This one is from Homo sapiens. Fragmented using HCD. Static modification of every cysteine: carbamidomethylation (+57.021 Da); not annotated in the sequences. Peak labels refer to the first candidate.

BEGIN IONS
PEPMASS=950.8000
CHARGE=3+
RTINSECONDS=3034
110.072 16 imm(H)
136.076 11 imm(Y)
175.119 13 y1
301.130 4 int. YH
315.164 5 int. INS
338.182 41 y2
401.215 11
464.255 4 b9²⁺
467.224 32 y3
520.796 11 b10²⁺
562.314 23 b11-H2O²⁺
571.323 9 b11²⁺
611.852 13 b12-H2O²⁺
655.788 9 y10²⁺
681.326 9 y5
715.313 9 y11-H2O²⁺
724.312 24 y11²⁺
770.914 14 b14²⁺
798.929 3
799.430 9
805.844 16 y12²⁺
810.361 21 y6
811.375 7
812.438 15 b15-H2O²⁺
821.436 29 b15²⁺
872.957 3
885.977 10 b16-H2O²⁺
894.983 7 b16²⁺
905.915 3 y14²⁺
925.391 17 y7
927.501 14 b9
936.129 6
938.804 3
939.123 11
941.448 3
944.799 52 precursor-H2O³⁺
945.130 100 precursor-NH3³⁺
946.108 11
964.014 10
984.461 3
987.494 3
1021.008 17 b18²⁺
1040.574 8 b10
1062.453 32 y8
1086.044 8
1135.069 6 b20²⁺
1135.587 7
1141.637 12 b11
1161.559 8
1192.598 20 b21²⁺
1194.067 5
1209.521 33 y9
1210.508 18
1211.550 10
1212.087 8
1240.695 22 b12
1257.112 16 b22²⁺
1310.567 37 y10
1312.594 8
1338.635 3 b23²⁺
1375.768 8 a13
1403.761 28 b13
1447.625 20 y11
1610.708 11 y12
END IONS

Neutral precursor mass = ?
Take the m/z, subtract 1.00728, multiply what remains by 3, and you get 2849.378 Da.

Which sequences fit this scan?
RINSLTGANITVYHTFHDEVDEYR [firm, 99%]

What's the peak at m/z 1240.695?
The identity of the m/z 1240.695 peak is b12: the first 12 residues (RINSLTGANITV), charge 1+.

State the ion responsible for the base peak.
The identity of the m/z 945.130 peak is precursor-NH3³⁺: the whole peptide after loss of ammonia.

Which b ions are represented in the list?
b9, b10, b11, b12, b13, b14, b15, b16, b18, b20, b21, b22 and b23.